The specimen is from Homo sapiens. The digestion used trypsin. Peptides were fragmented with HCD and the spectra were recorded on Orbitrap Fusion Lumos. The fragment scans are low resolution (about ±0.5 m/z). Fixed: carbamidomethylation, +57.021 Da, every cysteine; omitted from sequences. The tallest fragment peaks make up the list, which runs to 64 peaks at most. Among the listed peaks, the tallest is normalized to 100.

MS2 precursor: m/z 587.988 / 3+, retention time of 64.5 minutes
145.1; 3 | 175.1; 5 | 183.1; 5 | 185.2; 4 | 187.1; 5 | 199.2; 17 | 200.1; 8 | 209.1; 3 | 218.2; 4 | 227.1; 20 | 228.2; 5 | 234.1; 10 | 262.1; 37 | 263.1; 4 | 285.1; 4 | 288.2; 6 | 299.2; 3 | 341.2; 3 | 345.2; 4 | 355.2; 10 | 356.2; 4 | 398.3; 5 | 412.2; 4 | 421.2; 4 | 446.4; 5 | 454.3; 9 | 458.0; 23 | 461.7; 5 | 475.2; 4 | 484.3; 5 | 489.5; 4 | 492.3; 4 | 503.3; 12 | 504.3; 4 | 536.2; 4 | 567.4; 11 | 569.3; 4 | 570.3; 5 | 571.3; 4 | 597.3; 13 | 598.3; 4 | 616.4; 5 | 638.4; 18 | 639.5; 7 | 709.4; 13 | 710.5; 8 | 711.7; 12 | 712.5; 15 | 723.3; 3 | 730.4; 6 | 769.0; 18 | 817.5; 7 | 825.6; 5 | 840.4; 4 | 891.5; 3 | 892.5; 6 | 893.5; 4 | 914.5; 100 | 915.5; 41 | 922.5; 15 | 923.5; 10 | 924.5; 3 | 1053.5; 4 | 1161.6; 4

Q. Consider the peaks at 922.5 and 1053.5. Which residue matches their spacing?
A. It works out to 131.0, which fits methionine (M) (residue mass 131.0).

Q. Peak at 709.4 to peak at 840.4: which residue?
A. The interval measures 131.0 and matches methionine (M), residue mass 131.0.

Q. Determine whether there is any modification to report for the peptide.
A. No modifications to list.

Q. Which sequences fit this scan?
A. AQFHLPLDMAALVHAK (secure, 99%)

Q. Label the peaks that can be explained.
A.
b2-NH3: 183.1
y2: 218.2
b5²⁺: 299.2
y3: 355.2
y4: 454.3
b8²⁺: 461.7
b4: 484.3
y5: 567.4
b5: 597.3
y6: 638.4
y6 M+1: 639.5
y7: 709.4
y7 M+1: 710.5
y8: 840.4
b8: 922.5
b8 M+1: 923.5
b9: 1053.5

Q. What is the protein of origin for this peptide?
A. Nebulin-related-anchoring protein (NRAP, Q86VF7), residues 1112 to 1127.

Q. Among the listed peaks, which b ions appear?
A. b4, b5, b8 and b9.